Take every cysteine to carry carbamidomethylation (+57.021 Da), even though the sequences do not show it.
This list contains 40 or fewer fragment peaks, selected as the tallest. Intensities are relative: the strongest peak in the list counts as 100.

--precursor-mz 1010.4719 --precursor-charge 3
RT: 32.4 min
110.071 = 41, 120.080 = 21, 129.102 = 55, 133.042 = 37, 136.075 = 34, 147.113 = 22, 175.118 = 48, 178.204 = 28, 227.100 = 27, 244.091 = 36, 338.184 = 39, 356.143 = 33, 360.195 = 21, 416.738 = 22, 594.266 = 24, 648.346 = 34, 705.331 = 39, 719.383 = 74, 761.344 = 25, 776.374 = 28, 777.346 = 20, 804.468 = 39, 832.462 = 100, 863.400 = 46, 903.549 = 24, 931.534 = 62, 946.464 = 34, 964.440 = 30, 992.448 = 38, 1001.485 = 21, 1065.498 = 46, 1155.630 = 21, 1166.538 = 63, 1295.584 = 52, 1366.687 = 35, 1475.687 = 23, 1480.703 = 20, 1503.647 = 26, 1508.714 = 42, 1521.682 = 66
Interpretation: RSFSAVAIVSSCENPEETTTSATHEYR, probability 99%
Chemical formula: C126H197N37O48S | Calculated mass: 3028.3832 Da | Bond coverage: 14 of 26 | Precursor neutral mass: 3028.394 Da | Residues the ladder does not order: R1-V6, S10-N14, P15-E16, T23-E25
Fragment annotation: 110.071 imm H | 120.080 imm F | 133.042 imm C(cam) | 136.075 imm Y | 175.118 y1 | 227.100 internal PE | 244.091 internal EN | 338.184 y2 | 356.143 internal PEE | 360.195 b7^2 | 416.738 b8^2 | 648.346 b6 | 705.331 y5 | 719.383 b7 | 761.344 y13^2 | 776.374 y6 | 804.468 a8 | 832.462 b8 | 863.400 y7 | 931.534 b9 | 964.440 y8 | 1065.498 y9 | 1166.538 y10 | 1295.584 y11 | 1508.714 b14 | 1521.682 y13

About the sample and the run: Sample details: run type: standard. Peptides were fragmented with HCD. The sample consists of synthetic peptides.